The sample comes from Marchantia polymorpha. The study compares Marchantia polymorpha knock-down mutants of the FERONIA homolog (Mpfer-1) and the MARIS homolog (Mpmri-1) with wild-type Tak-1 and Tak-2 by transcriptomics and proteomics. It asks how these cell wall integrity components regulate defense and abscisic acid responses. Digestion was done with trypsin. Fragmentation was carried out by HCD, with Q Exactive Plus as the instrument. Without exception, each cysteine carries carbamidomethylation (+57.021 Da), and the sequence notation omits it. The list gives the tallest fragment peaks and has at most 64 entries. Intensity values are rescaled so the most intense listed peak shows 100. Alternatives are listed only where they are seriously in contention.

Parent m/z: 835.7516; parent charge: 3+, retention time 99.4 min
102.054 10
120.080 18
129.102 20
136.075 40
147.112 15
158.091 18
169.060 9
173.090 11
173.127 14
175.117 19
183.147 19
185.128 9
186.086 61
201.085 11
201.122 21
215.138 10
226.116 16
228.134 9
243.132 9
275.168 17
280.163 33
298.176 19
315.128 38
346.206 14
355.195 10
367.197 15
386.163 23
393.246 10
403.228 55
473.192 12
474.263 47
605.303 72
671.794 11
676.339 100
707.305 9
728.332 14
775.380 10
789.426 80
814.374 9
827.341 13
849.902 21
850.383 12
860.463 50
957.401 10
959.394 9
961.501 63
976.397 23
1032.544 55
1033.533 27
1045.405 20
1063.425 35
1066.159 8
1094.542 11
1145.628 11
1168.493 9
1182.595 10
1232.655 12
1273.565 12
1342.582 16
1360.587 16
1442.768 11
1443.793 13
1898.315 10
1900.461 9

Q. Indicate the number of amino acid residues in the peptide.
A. The peptide has 27 residues.

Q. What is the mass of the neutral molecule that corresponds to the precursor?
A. Take the m/z, subtract 1.00728, multiply what remains by 3, and you get 2504.233 Da.

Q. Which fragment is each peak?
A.
102.054,E immonium
129.102,y1-H2O
147.112,y1
158.091,a2
169.060,b2-NH3
173.090,int AT
185.128,int IA
186.086,b2
201.085,int AE
201.122,y2-NH3
275.168,y3
280.163,int SPI-H2O
298.176,int SPI
315.128,b3
346.206,y4
386.163,b4
403.228,y5
473.192,b5
474.263,y6
605.303,y7
676.339,y8
789.426,y9
827.341,b9-H2O
860.463,y10
961.501,y11
976.397,b10
1032.544,y12
1063.425,b11
1145.628,y13
1232.655,y14
1273.565,b13
1342.582,b14-H2O
1360.587,b14

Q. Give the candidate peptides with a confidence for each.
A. {"NAEASGN[+0.9840]SLMSPISIATALAMAGAGAK": "strong"}

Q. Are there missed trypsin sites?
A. None.

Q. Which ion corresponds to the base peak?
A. m/z 676.339 is identified as y8, representing the last 8 residues (AMAGAGAK), charge 1+.

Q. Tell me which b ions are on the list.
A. b2, b3, b4, b5, b10, b11, b13 and b14.

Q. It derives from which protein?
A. Serpin domain-containing protein (AXG93_4461s1320, A0A176WRI7), residues 25 to 51; number of other genes with the same peptide: 1.